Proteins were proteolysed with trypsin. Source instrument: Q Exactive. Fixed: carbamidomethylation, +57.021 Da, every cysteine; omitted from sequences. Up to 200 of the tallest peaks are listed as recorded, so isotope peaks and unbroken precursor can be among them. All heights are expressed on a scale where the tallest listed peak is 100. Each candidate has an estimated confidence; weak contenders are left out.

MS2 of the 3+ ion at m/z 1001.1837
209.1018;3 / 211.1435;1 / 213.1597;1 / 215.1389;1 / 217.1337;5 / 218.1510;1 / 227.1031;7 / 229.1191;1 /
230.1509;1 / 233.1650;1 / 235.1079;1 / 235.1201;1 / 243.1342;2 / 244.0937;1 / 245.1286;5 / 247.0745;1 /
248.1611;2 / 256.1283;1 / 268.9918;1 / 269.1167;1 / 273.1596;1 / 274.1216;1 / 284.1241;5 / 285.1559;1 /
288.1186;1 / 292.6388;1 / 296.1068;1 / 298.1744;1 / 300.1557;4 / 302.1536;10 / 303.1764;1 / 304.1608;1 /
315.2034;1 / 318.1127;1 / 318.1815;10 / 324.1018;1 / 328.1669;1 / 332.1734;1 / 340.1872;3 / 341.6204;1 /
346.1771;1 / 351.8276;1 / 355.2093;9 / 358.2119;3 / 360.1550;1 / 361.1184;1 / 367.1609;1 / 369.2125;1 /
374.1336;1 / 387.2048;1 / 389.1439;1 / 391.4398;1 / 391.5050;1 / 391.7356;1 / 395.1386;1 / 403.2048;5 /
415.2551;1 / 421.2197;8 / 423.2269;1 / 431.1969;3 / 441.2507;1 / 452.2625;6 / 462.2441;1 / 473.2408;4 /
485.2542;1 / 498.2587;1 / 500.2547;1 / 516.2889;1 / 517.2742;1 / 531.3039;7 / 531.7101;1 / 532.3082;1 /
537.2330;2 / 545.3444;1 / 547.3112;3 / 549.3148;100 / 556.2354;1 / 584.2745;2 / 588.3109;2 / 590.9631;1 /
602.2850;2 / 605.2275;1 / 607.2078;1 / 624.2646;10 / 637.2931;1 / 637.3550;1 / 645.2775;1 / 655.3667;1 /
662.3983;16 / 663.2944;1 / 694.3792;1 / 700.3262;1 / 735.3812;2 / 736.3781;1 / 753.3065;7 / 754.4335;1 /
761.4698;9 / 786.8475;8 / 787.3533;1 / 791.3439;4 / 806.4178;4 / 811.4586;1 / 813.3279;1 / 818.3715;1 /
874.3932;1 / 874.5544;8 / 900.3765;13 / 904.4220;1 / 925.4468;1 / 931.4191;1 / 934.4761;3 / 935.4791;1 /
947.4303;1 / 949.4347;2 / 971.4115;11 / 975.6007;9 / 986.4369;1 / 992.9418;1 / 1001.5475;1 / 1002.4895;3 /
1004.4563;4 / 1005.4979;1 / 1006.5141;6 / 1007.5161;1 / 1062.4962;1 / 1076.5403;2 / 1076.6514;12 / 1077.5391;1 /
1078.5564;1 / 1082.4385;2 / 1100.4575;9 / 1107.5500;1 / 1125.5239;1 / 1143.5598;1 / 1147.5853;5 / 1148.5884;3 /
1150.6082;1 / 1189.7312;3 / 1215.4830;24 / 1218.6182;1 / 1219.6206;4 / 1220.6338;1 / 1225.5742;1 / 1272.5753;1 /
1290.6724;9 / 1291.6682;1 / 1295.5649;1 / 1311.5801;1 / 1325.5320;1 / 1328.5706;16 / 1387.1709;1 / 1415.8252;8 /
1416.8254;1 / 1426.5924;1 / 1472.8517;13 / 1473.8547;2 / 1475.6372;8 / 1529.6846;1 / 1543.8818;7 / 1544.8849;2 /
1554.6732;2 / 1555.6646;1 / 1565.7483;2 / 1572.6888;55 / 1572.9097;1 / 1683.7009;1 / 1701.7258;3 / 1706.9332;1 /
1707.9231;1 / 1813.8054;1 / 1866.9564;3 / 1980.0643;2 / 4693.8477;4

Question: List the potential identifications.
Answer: {"GFIMDNSGTVLCYAGPEITTLVIPPHAK": "90%"}

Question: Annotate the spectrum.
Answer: y5 (549.31); y6 (662.40); y14 (1472.85); y10 (1076.65); b3 (318.18); y7 (761.47); y9 (975.60); y3 (355.21); y13 (1415.83); y8 (874.55); PE internal (227.10); y15 (1543.88); y4 (452.26); GPE internal (284.12); b10-H2O (1004.46); HA internal (209.10); PEI internal (340.19); y11 (1189.73); EI internal (243.13); y14 iso1 (1473.85); y18 (1980.06); y15 iso1 (1544.88); y16 (1706.93); y16 iso1 (1707.92); CYA internal (395.14); TTLV internal (415.26); LC internal (274.12); b14 (1529.68); b12 (1295.56); IT internal (215.14); YA internal (235.11); PEITTL internal (655.37); PH internal (235.12); y13 iso1 (1416.83); MDN internal (361.12); CY-CO internal (296.11); MD internal (247.07); y2 (218.15); CY internal (324.10); PPH internal (332.17); DNSG internal (374.13); IP internal (211.14); VL internal (213.16)
Further peaks fit a co-eluting peptide: GHFSYAATQNMTTEGIAAAAAQAFANVER (3+), giving y2 (304.16); y4 (517.27); y5 (588.31); y6 (735.38); y7 (806.42); y8 (934.48); y11 (1147.59); y12 (1218.62)